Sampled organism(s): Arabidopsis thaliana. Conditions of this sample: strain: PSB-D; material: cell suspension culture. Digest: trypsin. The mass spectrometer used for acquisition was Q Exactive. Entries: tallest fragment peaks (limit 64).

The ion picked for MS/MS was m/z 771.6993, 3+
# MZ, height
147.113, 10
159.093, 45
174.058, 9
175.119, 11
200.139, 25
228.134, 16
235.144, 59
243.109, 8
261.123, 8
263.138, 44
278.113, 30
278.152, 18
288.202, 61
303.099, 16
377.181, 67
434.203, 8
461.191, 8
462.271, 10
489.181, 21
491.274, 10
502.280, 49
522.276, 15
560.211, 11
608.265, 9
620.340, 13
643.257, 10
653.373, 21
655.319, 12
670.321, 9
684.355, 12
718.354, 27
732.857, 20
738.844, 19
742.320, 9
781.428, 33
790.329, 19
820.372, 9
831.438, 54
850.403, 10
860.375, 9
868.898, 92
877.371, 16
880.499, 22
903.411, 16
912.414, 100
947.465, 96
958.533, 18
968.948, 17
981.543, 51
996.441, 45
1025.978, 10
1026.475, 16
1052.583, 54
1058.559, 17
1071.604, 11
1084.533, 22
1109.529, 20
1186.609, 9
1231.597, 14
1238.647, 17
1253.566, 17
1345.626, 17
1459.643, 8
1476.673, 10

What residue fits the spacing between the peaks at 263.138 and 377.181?
Delta = 114.043; match: asparagine (N) (residue mass 114.043).

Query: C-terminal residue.
K (lysine).

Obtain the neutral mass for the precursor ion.
2312.076 Da, where the mass equals 3 times (m/z − 1.00728).

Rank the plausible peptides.
VYNISPYMNFHPGGVDMLMK [99%]

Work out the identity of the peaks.
147.113 y1; 200.139 int(NI-CO); 228.134 int(NI); 235.144 a2; 261.123 y2-NH3; 263.138 b2; 278.113 int(YN); 278.152 y2; 377.181 b3; 522.276 y4; 718.354 y6-H2O; 738.844 y13^2; 790.329 int(PYMNFH); 820.372 y14^2; 868.898 y15^2; 903.411 y16-H2O^2; 912.414 y16^2; 947.465 y9; 968.948 y17^2; 1025.978 y18^2; 1026.475 y18^2+i; 1084.533 y10; 1231.597 y11; 1345.626 y12; 1459.643 y13-NH3; 1476.673 y13

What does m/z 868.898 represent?
m/z 868.898 is identified as y15^2, representing the last 15 residues (PYMNFHPGGVDMLMK), charge 2+.